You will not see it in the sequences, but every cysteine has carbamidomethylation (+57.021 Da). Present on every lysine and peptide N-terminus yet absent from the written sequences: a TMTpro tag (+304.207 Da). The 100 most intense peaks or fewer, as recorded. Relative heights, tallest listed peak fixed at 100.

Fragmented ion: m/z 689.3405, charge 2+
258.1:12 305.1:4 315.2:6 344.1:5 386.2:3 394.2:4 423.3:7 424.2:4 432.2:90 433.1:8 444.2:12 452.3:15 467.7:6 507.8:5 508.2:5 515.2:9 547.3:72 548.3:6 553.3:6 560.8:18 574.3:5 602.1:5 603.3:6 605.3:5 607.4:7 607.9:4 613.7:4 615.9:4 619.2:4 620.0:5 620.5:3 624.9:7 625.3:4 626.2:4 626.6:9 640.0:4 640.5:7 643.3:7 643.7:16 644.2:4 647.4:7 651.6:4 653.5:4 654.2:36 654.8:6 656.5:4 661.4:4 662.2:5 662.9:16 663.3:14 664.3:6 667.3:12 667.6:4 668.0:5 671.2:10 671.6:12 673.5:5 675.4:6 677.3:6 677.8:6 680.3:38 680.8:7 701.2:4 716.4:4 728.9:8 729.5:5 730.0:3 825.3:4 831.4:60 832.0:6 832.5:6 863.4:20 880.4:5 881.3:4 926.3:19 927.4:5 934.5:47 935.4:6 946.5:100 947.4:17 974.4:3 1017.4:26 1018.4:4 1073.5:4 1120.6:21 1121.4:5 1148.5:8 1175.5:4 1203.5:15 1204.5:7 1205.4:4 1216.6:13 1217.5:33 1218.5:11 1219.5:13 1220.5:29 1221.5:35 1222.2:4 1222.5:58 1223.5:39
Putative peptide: FTYDDAWR
Est. probability: 0.99
Chemical formula: C58[13C]7H89N13[15N]2O18
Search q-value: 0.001
From protein: UPF0303 protein KY5_3006 (KY5_3006, A0A291Q9B4)
Location: 29-36
Observed mass: 1376.666 Da
Order not fixed by the main ion series: none
Assigned peaks:
432.2 → y3
433.1 → y3 M+1
452.3 → b1
547.3 → y4
548.3 → y4 M+1
553.3 → b2
662.2 → y5
680.3 → precursor-H2O^2+
716.4 → b3
825.3 → y6
831.4 → b4
926.3 → y7
927.4 → y7 M+1
946.5 → b5
947.4 → b5 M+1
1017.4 → b6
1018.4 → b6 M+1
1203.5 → b7
1204.5 → b7 M+1

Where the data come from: The analysed material came from Streptomyces formicae. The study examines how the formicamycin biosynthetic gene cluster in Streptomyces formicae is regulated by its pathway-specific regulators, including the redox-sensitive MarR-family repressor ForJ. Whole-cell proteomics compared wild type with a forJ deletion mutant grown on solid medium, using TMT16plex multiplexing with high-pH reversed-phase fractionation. Conditions of this sample: material: whole-cell biomass; medium: SFM agar; time: 5 days growth. Digest: trypsin. Recorded with CID fragmentation (instrument: Orbitrap Eclipse). Fragment tolerance: 0.5 m/z.